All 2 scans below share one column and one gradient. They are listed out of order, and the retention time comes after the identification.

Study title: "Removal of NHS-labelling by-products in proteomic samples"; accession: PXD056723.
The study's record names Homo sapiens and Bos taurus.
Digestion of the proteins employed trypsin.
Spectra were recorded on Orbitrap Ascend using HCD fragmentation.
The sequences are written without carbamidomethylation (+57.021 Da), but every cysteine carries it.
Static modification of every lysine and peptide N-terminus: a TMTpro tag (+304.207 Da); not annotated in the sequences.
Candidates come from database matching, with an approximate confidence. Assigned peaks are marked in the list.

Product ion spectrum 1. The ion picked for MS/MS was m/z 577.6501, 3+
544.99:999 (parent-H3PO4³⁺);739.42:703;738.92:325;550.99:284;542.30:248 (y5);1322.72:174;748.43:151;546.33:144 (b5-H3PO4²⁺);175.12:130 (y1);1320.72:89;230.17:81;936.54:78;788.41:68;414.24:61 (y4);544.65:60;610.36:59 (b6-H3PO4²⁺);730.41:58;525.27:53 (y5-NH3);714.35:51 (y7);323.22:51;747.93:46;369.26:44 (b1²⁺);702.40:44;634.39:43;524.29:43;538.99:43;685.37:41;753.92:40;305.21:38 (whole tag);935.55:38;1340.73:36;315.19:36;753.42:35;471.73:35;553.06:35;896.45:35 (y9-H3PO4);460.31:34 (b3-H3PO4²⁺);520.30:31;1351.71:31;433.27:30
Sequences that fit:
* KLS[+79.9663]GDQPAAR [99%]
Elution time: 32.7 minutes

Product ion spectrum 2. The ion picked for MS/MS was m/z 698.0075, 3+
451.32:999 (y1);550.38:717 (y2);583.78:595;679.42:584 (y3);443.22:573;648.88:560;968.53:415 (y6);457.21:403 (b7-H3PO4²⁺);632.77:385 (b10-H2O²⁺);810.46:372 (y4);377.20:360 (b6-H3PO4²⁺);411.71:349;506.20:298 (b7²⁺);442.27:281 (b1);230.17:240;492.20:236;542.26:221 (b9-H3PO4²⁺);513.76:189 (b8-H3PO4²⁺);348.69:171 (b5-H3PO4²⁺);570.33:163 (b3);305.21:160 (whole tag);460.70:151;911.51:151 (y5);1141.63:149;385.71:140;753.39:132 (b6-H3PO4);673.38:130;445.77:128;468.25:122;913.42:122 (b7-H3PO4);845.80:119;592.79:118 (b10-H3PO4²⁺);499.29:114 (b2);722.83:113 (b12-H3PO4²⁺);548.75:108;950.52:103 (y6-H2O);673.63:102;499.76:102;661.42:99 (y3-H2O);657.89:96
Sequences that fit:
* HGAGS[+79.9663]GCLGTMEVK [99%]
Elution time: 56.8 minutes